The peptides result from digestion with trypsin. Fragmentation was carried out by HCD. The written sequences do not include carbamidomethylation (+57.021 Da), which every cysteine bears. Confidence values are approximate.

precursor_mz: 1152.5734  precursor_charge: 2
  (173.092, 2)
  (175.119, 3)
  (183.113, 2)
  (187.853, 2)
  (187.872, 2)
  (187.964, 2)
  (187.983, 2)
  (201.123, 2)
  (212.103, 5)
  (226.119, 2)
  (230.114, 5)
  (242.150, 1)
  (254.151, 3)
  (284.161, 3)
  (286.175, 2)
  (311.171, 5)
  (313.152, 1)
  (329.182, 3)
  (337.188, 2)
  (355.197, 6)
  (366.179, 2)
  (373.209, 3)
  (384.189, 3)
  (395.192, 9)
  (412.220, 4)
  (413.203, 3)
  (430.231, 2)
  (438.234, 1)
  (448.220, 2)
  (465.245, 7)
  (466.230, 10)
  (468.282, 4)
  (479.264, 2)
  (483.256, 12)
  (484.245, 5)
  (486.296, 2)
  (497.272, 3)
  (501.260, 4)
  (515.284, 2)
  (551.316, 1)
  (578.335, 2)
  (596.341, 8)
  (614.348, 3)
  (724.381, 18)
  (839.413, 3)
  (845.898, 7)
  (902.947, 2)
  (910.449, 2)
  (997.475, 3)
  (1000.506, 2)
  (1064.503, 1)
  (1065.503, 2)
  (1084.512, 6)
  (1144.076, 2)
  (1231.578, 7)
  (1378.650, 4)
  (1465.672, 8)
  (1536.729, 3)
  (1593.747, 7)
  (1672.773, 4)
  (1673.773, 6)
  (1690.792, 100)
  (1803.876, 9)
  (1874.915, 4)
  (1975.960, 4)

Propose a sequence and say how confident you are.
QTVTALPGASFFSSADSFAMIR
Certainty: very high, 99%
Lower-ranked matches: -

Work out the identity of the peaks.
m/z 173.092: int TA
m/z 175.119: y1
m/z 183.113: int TV-H2O
m/z 201.123: int TV
m/z 212.103: b2-H2O
m/z 226.119: int PGA
m/z 230.114: b2
m/z 286.175: int TAL
m/z 311.171: b3-H2O
m/z 313.152: int PGAS
m/z 329.182: b3
m/z 373.209: int TVTA
m/z 412.220: b4-H2O
m/z 413.203: b4-NH3
m/z 430.231: b4
m/z 483.256: b5-H2O
m/z 484.245: b5-NH3
m/z 596.341: b6-H2O
m/z 614.348: b6
m/z 724.381: y6
m/z 839.413: y7
m/z 845.898: y16^2
m/z 910.449: y8
m/z 997.475: y9
m/z 1084.512: y10
m/z 1231.578: y11
m/z 1378.650: y12
m/z 1465.672: y13
m/z 1536.729: y14
m/z 1593.747: y15
m/z 1672.773: y16-H2O
m/z 1673.773: y16-NH3
m/z 1690.792: y16
m/z 1803.876: y17
m/z 1874.915: y18
m/z 1975.960: y19

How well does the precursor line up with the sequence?
That is an error of +2.9 ppm, since the calculated m/z is 1152.5701.